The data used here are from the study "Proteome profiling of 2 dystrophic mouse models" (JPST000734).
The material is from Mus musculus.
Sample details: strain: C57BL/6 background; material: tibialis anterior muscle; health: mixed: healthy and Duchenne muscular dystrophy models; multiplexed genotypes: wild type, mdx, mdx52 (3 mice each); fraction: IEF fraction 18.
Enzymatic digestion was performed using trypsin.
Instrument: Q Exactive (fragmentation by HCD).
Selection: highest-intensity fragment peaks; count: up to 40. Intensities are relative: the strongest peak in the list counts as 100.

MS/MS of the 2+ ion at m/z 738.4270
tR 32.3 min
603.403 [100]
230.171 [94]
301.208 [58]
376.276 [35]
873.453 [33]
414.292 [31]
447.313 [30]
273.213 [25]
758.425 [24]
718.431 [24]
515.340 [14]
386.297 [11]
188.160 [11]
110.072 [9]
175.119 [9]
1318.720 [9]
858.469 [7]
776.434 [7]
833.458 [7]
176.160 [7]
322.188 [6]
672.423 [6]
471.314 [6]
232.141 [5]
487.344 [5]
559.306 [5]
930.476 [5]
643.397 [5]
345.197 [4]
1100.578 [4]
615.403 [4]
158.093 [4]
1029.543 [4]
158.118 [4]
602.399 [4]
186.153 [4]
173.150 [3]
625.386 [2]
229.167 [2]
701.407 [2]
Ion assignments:
230.17 whole tag
273.21 a1
301.21 b1
376.28 y1
386.30 a2
414.29 b2
447.31 y2
487.34 a3
515.34 b3
603.40 y4
615.40 a4
625.39 b4-H2O
643.40 b4
701.41 y5-NH3
718.43 y5
758.43 b5
833.46 y6
873.45 b6
930.48 b7
1029.54 b8
1100.58 b9
Hits:
#1 (tmt)-ALTQDDGVAK(tmt) (99%)
Modifications: a TMT 6/10/11-plex tag on the N-terminus and a TMT 6/10/11-plex tag on K10
Chemical formula: C58[13C]8H112N14[15N]2O21
Backbone bonds with an ion: 9 of 9
Organism: Mus musculus
Order not fixed by the main ion series: none